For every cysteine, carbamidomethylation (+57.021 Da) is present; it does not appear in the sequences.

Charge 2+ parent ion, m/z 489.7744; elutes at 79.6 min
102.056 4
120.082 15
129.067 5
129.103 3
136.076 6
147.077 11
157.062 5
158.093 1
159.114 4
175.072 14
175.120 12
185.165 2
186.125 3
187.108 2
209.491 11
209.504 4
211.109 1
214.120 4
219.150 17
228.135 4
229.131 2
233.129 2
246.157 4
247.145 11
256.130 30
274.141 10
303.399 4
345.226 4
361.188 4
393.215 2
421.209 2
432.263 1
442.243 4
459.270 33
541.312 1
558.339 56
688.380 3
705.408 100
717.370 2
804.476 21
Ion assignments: y1+ 175.120 | y2+ 246.157 | y3+ 345.226 | y4+ 459.270 | y5+ 558.339 | y6+ 705.408 | y7+ 804.476 | b2+ 175.072 | b3+ 274.141 | b4+ 421.209 | y1-NH3+ 158.093 | y2-NH3+ 229.131 | y4-NH3+ 442.243 | y5-NH3+ 541.312 | y6-NH3+ 688.380 | b2-H2O+ 157.062 | b3-H2O+ 256.130 | a2+ 147.077 | a4+ 393.215 | int. SV-CO 159.114 | int. VN-CO 186.125 | int. SV 187.108 | int. VN 214.120 | int. VF-CO 219.150 | int. VF 247.145 | int. FVN 361.188 | imm F 120.082
Likeliest peptide: SSVFVNVAR (confidence 99%)
Modified residues: none
Calculated monoisotopic mass: 977.5294 Da
Error: +4.9 ppm
Intensity explained: 88%
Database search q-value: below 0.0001
Protein's organism: Drosophila melanogaster
Precursor neutral mass: 977.534 Da

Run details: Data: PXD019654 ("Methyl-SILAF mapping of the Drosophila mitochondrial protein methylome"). Sample from Drosophila melanogaster. Protease for the digest: trypsin. Ions fragmented via HCD.